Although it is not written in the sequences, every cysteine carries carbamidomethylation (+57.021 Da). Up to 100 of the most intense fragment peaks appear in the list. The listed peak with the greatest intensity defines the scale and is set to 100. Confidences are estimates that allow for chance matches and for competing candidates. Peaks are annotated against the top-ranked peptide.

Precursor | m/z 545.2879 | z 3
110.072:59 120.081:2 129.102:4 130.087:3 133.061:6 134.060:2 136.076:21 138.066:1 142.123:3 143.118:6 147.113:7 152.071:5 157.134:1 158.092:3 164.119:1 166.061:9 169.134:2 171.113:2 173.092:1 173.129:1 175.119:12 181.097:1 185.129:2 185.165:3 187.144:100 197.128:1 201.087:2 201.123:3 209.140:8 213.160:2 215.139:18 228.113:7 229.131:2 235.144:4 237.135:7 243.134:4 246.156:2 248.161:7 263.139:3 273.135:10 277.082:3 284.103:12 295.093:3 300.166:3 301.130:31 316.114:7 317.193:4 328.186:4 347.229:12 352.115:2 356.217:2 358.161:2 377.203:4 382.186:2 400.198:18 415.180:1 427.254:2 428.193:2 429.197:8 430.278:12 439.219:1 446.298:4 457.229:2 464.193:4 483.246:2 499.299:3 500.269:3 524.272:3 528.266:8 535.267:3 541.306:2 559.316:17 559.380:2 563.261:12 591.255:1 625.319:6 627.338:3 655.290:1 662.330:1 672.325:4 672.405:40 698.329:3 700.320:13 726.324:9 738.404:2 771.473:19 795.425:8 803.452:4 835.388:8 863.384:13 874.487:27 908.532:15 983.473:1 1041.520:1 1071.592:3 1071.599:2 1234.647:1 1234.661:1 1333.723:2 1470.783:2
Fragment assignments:
175.119,y1 +R
246.156,y2 +A
317.193,y3 +A
430.278,y4 +L
559.316,y5 +E
672.405,y6 +I
771.473,y7 +V
908.532,y8 +H
1071.592,y9 +Y
1234.661,y10 +Y
1333.723,y11 +V
1470.783,y12 +H
301.130,b2 +YH
400.198,b3 +V
563.261,b4 +Y
726.324,b5 +Y
863.384,b6 +H
158.092,y1-NH3
229.131,y2-NH3
300.166,y3-NH3
541.306,y5-H2O
382.186,b3-H2O
273.135,a2
535.267,a4
698.329,a5
835.388,a6
157.134,internal LA-CO
185.129,internal LA
185.165,internal VI-CO
209.140,internal HV-CO
213.160,internal VI
215.139,internal IE-CO
235.144,internal VY-CO
237.135,internal HV
243.134,internal IE
263.139,internal VY
356.217,internal IEL
427.254,internal IELA
464.193,internal YYH
110.072,imm(H)
136.076,imm(Y)
Match: YHVYYHVIELAAR
Conf.: 0.99
Theoretical neutral mass: 1632.8413 Da | Error: +0.4 ppm | Bond coverage: 12 of 12 | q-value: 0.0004 | Residues the ladder does not order: none

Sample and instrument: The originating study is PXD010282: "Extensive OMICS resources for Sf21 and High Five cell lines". Organisms in this study: Spodoptera frugiperda and Trichoplusia ni. Protease used: trypsin. Fragments with a clear isotope pattern were recalculated as singly charged ions.